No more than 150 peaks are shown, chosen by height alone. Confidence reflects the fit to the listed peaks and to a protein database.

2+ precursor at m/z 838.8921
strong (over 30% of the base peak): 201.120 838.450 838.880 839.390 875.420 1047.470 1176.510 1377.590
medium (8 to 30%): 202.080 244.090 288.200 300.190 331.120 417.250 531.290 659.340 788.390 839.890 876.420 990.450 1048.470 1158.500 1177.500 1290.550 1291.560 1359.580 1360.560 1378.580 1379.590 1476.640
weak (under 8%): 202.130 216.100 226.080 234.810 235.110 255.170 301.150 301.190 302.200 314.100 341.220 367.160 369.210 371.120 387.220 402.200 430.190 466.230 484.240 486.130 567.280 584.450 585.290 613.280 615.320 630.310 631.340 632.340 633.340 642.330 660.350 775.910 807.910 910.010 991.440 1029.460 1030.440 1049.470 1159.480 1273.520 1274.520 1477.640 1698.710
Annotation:
288.200: y2
417.250: y3
531.290: y4
659.340: y5
788.390: y6
875.420: y7
990.450: y8
1047.470: y9
1176.510: y10
1290.550: y11
1377.590: y12
1476.640: y13
201.120: b2
300.190: b3
387.220: b4
630.310: b6
642.330: y5-17
1029.460: y9-18
1030.440: y9-17
1158.500: y10-18
1159.480: y10-17
1273.520: y11-17
1359.580: y12-18
1360.560: y12-17
369.210: b4-18
484.240: b5-17
613.280: b6-17
202.080: int(SN)
226.080: int(NE-18)
244.090: int(NE)
301.150: int(VSN)
430.190: int(VSNE)
301.190: b3+i
876.420: y7+i
1048.470: y9+i
1049.470: y9+2i
1274.520: y11-17+i
1291.560: y11+i
1477.640: y13+i
Candidate: SLVSNEGDSEQNEIR [very strong, 99%]
Formula: C66H109N21O30; Monoisotopic mass: 1675.7649 Da; Precursor error: +2.8 ppm; Explained intensity: 63%; Backbone bonds with an ion: 12 of 14; Organism: Rattus norvegicus; Precursor neutral mass: 1675.770 Da; Specificity: one end was not made by the enzyme; Order not shown by the fragments: S1-L2, I14-R15

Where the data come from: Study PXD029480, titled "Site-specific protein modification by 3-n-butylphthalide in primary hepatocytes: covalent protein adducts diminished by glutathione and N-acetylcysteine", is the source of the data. Organism of origin: Rattus norvegicus. Proteins were digested with trypsin. Acquired on Q Exactive HF-X.